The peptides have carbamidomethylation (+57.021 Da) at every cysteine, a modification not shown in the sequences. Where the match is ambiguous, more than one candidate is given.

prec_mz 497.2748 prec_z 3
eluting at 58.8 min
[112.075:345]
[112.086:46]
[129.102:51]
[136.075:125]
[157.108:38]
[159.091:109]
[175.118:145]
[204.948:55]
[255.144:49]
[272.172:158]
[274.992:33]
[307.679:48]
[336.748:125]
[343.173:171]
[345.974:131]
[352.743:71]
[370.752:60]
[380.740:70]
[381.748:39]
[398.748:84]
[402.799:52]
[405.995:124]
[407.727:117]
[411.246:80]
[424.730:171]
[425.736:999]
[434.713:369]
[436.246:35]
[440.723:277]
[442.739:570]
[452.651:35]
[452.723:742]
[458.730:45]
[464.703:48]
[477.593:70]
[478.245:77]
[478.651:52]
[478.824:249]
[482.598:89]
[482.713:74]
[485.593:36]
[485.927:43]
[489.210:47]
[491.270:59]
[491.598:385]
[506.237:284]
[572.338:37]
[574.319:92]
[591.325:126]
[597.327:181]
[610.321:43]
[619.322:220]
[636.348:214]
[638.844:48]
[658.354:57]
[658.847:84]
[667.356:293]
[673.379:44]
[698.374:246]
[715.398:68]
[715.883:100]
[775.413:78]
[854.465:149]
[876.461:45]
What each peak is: 175.118 is y1, 272.172 is y2, 307.679 is y4^2+, 715.398 is y5, 436.246 is y6^2+, 574.319 is y8^2+, 638.844 is y9^2+, 667.356 is y10^2+, 343.173 is b3, 506.237 is b4, 619.322 is b5, 775.413 is b6, 876.461 is b7, 658.354 is b10^2+, 157.108 is y1-H2O, 255.144 is y2-NH3, 411.246 is y3-NH3, 597.327 is y4-NH3, 698.374 is y5-NH3, 854.465 is y6-NH3, 658.847 is y10-NH3^2+, 489.210 is b4-NH3, 478.245 is a4, 591.325 is a5, 491.270 is parent-H2O^3+, 491.598 is parent-NH3^3+, 112.086 is Imm-R-NH3, 136.075 is Imm-Y, 159.091 is Imm-W
Call: RGEYIK[Formyl]TWRPR (prob. 90%)
Modifications: formylation on K6 | Calculated mass: 1488.7950 Da | Mass error: +5.1 ppm | Order taken from the database: W8-R9

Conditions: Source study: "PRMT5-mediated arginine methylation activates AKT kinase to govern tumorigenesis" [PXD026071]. The sample is from Homo sapiens. The study asks whether arginine methylation directly regulates AKT kinase activity and identifies PRMT5-mediated symmetric dimethylation of AKT1 at R391. For mass spectrometry, HA-AKT1 was expressed in HEK293T cells, immunoprecipitated, gel-purified and digested to map the methylation site. Sample details: strain: HEK293T; material: cells; genotype: HA-AKT1 overexpression; time: 48 h post transfection; extract: HA immunoprecipitation, AKT1 gel band. Digestion of the proteins employed trypsin. Fragmentation: HCD; instrument: Orbitrap Fusion Lumos.